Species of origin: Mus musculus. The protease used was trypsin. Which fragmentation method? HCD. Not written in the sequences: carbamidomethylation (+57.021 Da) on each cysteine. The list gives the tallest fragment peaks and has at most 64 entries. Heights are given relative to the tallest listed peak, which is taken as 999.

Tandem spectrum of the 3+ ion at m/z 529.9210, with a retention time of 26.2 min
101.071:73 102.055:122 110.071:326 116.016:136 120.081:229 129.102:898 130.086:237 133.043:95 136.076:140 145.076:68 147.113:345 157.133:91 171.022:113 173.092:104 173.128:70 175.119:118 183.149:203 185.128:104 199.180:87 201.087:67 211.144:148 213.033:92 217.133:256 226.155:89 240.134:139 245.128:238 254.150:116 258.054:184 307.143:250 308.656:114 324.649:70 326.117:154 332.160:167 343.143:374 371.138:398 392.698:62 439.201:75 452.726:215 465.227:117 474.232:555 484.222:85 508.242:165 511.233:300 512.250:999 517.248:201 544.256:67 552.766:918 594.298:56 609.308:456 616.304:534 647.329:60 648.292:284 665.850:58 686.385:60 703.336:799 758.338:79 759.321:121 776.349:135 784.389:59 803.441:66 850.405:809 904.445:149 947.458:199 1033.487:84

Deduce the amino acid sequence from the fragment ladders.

The precursor ion at m/z 529.9210 carries charge 3+, so its neutral mass is 1586.741 Da.

y ions: C-terminus first, starting mass water plus a proton (19.018):
y1 147.113: +128.095 = K
y2 307.143: +160.030 = C(+57.02)
y4 511.233: +204.090 = possibly F + G
y5 648.292: +137.059 = H
y6 776.349: +128.057 = Q
y7 904.445: +128.096 = K
y8 1033.487: +129.042 = E
Step from the final y ion to the whole peptide (MH+): 554.26 = an unresolved gap

b series, N-terminal residue first, counted from a proton (1.007):
b(n) 258.054: +257.047 = an unresolved gap
b(n) 371.138: +113.084 = L/I
b(n) 484.222: +113.084 = L/I

Between the cleavages of b 484.222 and y 1033.487, by the precursor mass: 71.05 = A

From these steps alone: (257.047 Da)LLAEKQH(204.090 Da)CK. Any L could be I.

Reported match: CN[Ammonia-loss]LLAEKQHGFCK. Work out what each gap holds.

The gap of 257.047 is C[Carbamidomethyl]N[Ammonia-loss], calculated 257.047.
The gap of 204.090 is GF, calculated 204.090.
The peptide's calculated mass is 1586.733 Da.

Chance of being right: 0.90
Labelled peaks:
imm. Q: 101.071
imm. E: 102.055
imm. H: 110.071
imm. F: 120.081
y1-H2O: 129.102
y1-NH3: 130.086
a1: 133.043
y1: 147.113
internal LA-CO: 157.133
internal AE-CO: 173.092
internal LA: 185.128
internal AE: 201.087
b2: 258.054
y2: 307.143
y5++: 324.649
a3: 343.143
b3: 371.138
y7++: 452.726
b4: 484.222
y8-H2O++: 508.242
y4: 511.233
y8++: 517.248
y9-NH3++: 544.256
y9++: 552.766
y10++: 609.308
y5: 648.292
y11++: 665.850
y6-NH3: 759.321
y6: 776.349
y7: 904.445
y8: 1033.487